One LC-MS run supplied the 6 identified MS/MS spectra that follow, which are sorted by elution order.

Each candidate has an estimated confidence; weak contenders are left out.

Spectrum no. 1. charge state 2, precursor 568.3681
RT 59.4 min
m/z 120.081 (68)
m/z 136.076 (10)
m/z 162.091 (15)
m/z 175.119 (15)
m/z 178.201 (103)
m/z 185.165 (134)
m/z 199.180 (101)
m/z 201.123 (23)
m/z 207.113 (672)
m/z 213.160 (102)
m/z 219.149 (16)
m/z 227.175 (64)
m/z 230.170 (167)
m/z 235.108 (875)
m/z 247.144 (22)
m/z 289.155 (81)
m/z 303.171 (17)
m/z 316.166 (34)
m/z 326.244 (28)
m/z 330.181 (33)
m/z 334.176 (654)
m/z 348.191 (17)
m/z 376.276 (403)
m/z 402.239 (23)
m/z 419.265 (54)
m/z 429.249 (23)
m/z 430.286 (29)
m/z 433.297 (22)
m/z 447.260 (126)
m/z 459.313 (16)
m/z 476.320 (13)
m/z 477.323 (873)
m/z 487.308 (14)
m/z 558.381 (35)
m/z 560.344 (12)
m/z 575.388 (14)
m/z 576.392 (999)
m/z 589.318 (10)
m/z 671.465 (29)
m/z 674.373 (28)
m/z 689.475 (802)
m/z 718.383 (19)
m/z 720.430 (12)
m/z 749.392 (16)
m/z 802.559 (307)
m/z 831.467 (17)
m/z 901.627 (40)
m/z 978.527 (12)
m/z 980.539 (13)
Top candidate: SFVIIVTK[TMT6plex], confident
PTMs: a TMT 6/10/11-plex tag on K8; Chemical formula: C52[13C]4H95N10[15N]O13; Calculated monoisotopic mass: 1134.7215 Da; Backbone bonds with an ion: 6 of 7; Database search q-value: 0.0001; Protein: Phosphopantothenate--cysteine ligase (Ppcs, Q8VDG5)
Peak labels: 120.081 -> imm F; 185.165 -> internal-VI-CO; 199.180 -> internal-II-CO; 201.123 -> internal-VT; 207.113 -> a2+; 213.160 -> internal-VI; 219.149 -> internal-FV-CO; 227.175 -> internal-II; 230.170 -> whole tag; 235.108 -> b2+; 247.144 -> internal-FV; 316.166 -> b3-H2O+; 326.244 -> internal-VII; 334.176 -> b3+; 376.276 -> y1+; 419.265 -> a4+; 429.249 -> b4-H2O+; 447.260 -> b4+; 459.313 -> y2-H2O+; 477.323 -> y2+; 558.381 -> y3-H2O+; 560.344 -> b5+; 576.392 -> y3+; 671.465 -> y4-H2O+; 689.475 -> y4+; 802.559 -> y5+; 901.627 -> y6+

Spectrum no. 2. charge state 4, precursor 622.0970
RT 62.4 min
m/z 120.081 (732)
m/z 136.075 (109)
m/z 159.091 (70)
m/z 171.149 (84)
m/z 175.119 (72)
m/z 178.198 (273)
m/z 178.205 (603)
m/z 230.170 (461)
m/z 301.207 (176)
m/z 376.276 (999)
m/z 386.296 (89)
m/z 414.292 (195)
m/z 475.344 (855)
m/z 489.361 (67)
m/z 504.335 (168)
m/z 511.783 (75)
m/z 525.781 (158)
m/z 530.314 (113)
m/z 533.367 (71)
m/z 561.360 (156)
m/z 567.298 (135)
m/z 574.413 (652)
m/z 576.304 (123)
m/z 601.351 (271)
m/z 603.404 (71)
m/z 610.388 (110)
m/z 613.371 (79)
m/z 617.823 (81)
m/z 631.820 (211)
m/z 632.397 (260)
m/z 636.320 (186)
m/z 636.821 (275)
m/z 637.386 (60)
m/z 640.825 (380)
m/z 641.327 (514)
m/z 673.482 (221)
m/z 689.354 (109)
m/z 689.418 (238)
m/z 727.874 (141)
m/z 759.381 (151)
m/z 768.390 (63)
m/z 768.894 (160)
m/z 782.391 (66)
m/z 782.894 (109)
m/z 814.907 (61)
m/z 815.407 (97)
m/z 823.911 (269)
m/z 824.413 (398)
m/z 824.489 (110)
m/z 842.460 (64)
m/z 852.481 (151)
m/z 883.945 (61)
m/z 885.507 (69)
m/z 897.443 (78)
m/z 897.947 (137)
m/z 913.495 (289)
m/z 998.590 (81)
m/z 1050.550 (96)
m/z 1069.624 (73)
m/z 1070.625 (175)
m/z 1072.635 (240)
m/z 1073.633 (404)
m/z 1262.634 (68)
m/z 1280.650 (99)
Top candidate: [TMT6plex]-AAGTAPSGAHTEPWTFVVVK[TMT6plex] via the M+1 peak, confident
PTMs: a TMT 6/10/11-plex tag on the N-terminus and a TMT 6/10/11-plex tag on K20; Chemical formula: C109[13C]8H180N26[15N]2O31; Calculated monoisotopic mass: 2483.3578 Da; Backbone bonds with an ion: 14 of 19; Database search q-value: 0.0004; Protein: Iodotyrosine deiodinase 1 (Iyd, Q9DCX8)
Peak labels: 120.081 -> imm F; 159.091 -> imm W; 230.170 -> whole tag; 301.207 -> b1+; 376.276 -> y1+; 475.344 -> y2+; 525.781 -> b10++; 530.314 -> b4+; 567.298 -> b11-H2O++; 574.413 -> y3+; 576.304 -> b11++; 601.351 -> b5+; 631.820 -> b12-H2O++; 640.825 -> b12++; 641.327 -> b12++ iso1; 673.482 -> y4+; 689.354 -> b13++; 782.391 -> b14++; 782.894 -> b14++ iso1; 823.911 -> b15-H2O++; 824.413 -> b15-H2O++ iso1; 842.460 -> b8+; 897.443 -> b16-H2O++; 897.947 -> b16-H2O++ iso1; 913.495 -> b9+; 1050.550 -> b10+; 1262.634 -> b12-H2O+; 1280.650 -> b12+

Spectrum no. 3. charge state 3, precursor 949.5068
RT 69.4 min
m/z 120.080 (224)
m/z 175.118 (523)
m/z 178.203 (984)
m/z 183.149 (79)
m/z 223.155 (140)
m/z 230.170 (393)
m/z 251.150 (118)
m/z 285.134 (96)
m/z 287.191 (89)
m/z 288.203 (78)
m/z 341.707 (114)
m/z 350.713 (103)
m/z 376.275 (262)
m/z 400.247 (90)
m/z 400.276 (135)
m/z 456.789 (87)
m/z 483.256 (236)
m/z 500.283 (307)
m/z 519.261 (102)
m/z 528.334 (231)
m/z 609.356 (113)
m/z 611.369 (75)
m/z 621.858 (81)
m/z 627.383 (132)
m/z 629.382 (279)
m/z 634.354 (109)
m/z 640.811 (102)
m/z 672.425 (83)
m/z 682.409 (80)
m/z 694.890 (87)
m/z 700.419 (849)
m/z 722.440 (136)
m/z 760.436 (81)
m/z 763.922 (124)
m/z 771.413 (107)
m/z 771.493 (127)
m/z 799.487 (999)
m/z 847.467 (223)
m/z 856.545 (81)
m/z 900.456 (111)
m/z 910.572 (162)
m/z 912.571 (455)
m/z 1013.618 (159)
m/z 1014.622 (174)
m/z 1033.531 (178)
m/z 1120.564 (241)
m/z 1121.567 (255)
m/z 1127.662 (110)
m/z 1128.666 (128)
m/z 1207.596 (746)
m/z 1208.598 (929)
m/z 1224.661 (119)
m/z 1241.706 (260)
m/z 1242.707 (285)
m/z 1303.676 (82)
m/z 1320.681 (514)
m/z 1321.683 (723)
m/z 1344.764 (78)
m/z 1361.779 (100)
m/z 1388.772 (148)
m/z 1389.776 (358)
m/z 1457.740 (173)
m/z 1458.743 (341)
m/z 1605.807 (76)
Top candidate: [TMT6plex]-GLQTAVLTNNFHLSSGESFLPLDR via the M+1 peak, confident
PTMs: a TMT 6/10/11-plex tag on the N-terminus; Chemical formula: C124[13C]4H202N33[15N]O39; Calculated monoisotopic mass: 2844.4973 Da; Backbone bonds with an ion: 19 of 23; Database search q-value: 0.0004; Protein: Acyl-CoA dehydrogenase family member 10 (Acad10, Q8K370)
Peak labels: 120.080 -> imm F; 175.118 -> y1+; 223.155 -> internal-HL-CO; 230.170 -> whole tag; 251.150 -> internal-HL; 285.134 -> internal-FH; 287.191 -> b1+; 400.276 -> b2+; 483.256 -> y4-NH3+; 500.283 -> y4+; 528.334 -> b3+; 611.369 -> b4-H2O+; 629.382 -> b4+; 672.425 -> a5+; 682.409 -> b5-H2O+; 700.419 -> b5+; 760.436 -> y6+; 771.493 -> a6+; 799.487 -> b6+; 847.467 -> y7+; 912.571 -> b7+; 1013.618 -> b8+; 1014.622 -> b8+ iso1; 1033.531 -> y9+; 1120.564 -> y10+; 1121.567 -> y10+ iso1; 1127.662 -> b9+; 1128.666 -> b9+ iso1; 1207.596 -> y11+; 1208.598 -> y11+ iso1; 1241.706 -> b10+; 1242.707 -> b10+ iso1; 1320.681 -> y12+; 1321.683 -> y12+ iso1; 1388.772 -> b11+; 1389.776 -> b11+ iso1; 1457.740 -> y13+; 1458.743 -> y13+ iso1

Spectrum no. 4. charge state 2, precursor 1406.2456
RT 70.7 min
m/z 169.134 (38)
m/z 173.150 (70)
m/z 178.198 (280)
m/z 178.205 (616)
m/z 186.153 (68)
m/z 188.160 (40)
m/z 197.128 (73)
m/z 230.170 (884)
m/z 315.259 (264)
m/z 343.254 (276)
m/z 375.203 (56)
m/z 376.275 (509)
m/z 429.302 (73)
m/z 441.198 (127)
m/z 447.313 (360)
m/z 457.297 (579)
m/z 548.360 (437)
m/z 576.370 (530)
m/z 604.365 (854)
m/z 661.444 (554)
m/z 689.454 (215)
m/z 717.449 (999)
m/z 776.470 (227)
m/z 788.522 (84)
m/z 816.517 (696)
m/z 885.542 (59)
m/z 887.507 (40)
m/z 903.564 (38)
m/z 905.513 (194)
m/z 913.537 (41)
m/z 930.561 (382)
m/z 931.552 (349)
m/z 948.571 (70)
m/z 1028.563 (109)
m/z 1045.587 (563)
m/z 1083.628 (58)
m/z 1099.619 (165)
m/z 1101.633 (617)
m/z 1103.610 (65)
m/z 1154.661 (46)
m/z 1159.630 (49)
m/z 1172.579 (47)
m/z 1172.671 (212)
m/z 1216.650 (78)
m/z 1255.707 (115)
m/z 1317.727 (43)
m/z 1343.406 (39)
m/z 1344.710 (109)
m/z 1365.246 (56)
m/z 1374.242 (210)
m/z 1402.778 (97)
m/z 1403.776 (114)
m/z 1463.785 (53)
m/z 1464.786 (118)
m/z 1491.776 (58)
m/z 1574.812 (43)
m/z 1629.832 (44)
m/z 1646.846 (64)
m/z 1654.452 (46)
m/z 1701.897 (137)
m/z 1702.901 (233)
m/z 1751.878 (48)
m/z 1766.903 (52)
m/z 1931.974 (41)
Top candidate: [TMT6plex]-INFLVNN[Deamidated]GGGQFM[Oxidation]APVEDITAK[TMT6plex] via the M+1 peak, probable; alternatively [TMT6plex]-INFLVN[Deamidated]NGGGQFM[Oxidation]APVEDITAK[TMT6plex] via the M+1 peak, unlikely
PTMs: a TMT 6/10/11-plex tag on the N-terminus, deamidation on N7, oxidation on M13 and a TMT 6/10/11-plex tag on K22; Chemical formula: C120[13C]8H202N28[15N]2O38S; Calculated monoisotopic mass: 2809.4726 Da; Backbone bonds with an ion: 19 of 21; Protein: Peroxisomal trans-2-enoyl-CoA reductase (Pecr, Q99MZ7)
Peak labels (top candidate): 169.134 -> internal-PV-CO; 197.128 -> internal-PV; 230.170 -> whole tag; 315.259 -> a1+; 343.254 -> b1+; 375.203 -> internal-NFL; 376.275 -> y1+; 429.302 -> a2+; 441.198 -> internal-PVED; 447.313 -> y2+; 457.297 -> b2+; 548.360 -> y3+; 576.370 -> a3+; 604.365 -> b3+; 661.444 -> y4+; 689.454 -> a4+; 717.449 -> b4+; 776.470 -> y5+; 788.522 -> a5+; 816.517 -> b5+; 887.507 -> y6-H2O+; 905.513 -> y6+; 913.537 -> b6-NH3+; 930.561 -> b6+; 1028.563 -> b7-NH3+; 1045.587 -> b7+; 1083.628 -> y8-H2O+; 1101.633 -> y8+; 1154.661 -> y9-H2O+; 1159.630 -> b9+; 1172.671 -> y9+; 1216.650 -> b10+; 1255.707 -> y10-CH4SO+; 1344.710 -> b11+; 1402.778 -> y11-CH4SO+; 1403.776 -> y11-CH4SO+ iso1; 1463.785 -> a12+; 1464.786 -> a12+ iso1; 1491.776 -> b12+; 1574.812 -> b13-CH4SO+; 1701.897 -> y15-CH4SO+; 1702.901 -> y15-CH4SO+ iso1

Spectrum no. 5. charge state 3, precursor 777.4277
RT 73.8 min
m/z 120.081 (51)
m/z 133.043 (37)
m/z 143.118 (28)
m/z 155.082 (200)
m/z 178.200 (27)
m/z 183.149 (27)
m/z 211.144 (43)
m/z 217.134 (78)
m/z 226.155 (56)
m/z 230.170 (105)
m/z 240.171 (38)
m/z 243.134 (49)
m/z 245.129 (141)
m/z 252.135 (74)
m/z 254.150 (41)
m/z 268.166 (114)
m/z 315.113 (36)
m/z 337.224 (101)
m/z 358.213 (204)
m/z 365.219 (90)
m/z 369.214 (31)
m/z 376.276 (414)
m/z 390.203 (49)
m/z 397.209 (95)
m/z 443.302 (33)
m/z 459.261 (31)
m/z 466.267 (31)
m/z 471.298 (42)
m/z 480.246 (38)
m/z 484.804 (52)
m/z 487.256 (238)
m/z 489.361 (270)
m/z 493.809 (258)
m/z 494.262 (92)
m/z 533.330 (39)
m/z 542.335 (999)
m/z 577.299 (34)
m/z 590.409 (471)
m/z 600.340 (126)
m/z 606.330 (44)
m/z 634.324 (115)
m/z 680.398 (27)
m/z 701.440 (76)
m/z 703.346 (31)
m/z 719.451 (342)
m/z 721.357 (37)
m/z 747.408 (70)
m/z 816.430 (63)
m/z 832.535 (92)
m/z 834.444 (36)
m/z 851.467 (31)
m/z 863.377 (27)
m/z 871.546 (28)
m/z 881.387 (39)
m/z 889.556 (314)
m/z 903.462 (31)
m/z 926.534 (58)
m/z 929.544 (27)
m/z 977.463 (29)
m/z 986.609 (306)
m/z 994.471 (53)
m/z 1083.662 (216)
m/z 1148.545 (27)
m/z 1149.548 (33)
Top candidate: IPFLEFSC[Carbamidomethyl]PGVPPGLETLK[TMT6plex], confident
PTMs: carbamidomethylation on C8 and a TMT 6/10/11-plex tag on K19; Chemical formula: C107[13C]4H173N22[15N]O29S; Calculated monoisotopic mass: 2329.2595 Da; Backbone bonds with an ion: 16 of 18; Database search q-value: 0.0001
Peak labels: 120.081 -> imm F; 133.043 -> imm C(cam); 155.082 -> internal-PG; 183.149 -> a2+; 211.144 -> b2+; 217.134 -> internal-PF-CO; 230.170 -> whole tag; 243.134 -> internal-LE; 245.129 -> internal-PF; 252.135 -> internal-PPG; 254.150 -> internal-PGV; 268.166 -> internal-PGL; 315.113 -> internal-C[Carbamidomethyl]PG; 358.213 -> b3+; 365.219 -> internal-PPGL; 376.276 -> y1+; 390.203 -> internal-FLE; 397.209 -> internal-PGLE; 443.302 -> a4+; 471.298 -> b4+; 484.804 -> y7-H2O++; 487.256 -> internal-PFLE; 489.361 -> y2+; 493.809 -> y7++; 494.262 -> internal-PPGLE; 533.330 -> y8-H2O++; 542.335 -> y8++; 590.409 -> y3+; 600.340 -> b5+; 634.324 -> internal-PFLEF; 701.440 -> y4-H2O+; 719.451 -> y4+; 721.357 -> internal-PFLEFS; 747.408 -> b6+; 816.430 -> b7-H2O+; 832.535 -> y5+; 834.444 -> b7+; 871.546 -> y6-H2O+; 889.556 -> y6+; 986.609 -> y7+; 994.471 -> b8+; 1083.662 -> y8+; 1148.545 -> b10+; 1149.548 -> b10+ iso1

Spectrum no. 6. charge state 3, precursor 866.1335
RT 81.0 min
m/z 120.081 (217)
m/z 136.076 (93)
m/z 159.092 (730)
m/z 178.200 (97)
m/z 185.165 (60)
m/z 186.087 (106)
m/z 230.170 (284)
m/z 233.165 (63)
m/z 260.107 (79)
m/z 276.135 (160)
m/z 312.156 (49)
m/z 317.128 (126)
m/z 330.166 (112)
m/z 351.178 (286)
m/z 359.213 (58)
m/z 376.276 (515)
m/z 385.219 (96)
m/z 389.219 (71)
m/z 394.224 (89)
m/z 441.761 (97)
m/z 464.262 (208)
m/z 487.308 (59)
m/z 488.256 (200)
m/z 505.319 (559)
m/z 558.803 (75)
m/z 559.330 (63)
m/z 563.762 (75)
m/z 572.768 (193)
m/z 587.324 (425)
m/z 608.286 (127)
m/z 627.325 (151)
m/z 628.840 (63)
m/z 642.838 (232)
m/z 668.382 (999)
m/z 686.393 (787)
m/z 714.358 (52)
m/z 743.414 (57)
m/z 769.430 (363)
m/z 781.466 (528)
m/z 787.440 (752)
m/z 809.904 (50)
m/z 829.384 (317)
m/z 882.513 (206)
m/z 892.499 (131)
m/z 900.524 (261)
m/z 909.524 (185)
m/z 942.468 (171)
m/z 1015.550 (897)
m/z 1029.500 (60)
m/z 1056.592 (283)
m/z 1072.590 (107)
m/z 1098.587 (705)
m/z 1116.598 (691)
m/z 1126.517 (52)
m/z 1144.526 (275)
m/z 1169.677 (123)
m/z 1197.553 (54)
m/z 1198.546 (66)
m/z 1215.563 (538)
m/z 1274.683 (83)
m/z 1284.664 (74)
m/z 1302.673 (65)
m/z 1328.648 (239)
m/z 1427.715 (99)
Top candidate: VNHLYSDLSDALVIFQLYEK[TMT6plex], confident
PTMs: a TMT 6/10/11-plex tag on K20; Chemical formula: C118[13C]4H187N26[15N]O35; Calculated monoisotopic mass: 2595.3787 Da; Backbone bonds with an ion: 17 of 19; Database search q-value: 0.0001; Protein: Plastin-2 (Lcp1, Q61233)
Peak labels: 120.081 -> imm F; 136.076 -> imm Y; 230.170 -> whole tag; 276.135 -> internal-FQ; 351.178 -> b3+; 376.276 -> y1+; 389.219 -> internal-IFQ; 464.262 -> b4+; 487.308 -> y2-H2O+; 505.319 -> y2+; 563.762 -> b10-H2O++; 572.768 -> b10++; 608.286 -> b11++; 627.325 -> b5+; 668.382 -> y3+; 714.358 -> b6+; 781.466 -> y4+; 829.384 -> b7+; 892.499 -> y5-NH3+; 909.524 -> y5+; 942.468 -> b8+; 1029.500 -> b9+; 1056.592 -> y6+; 1126.517 -> b10-H2O+; 1144.526 -> b10+; 1169.677 -> y7+; 1197.553 -> b11-H2O+; 1198.546 -> b11-NH3+; 1215.563 -> b11+; 1328.648 -> b12+; 1427.715 -> b13+

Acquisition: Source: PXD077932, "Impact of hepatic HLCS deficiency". The sample was taken from Mus musculus. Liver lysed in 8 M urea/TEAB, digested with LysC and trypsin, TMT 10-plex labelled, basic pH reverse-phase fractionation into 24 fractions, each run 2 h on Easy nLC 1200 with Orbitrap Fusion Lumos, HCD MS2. Sample details: run type: fraction series; material: liver; genotype: Hlcs floxed; time: 24 h fasted; tmt mix: eGFP-injected control and iCre-injected Hlcs liver knockout; fraction: 9. Digested with trypsin. Data were collected with HCD fragmentation on Orbitrap Fusion Lumos.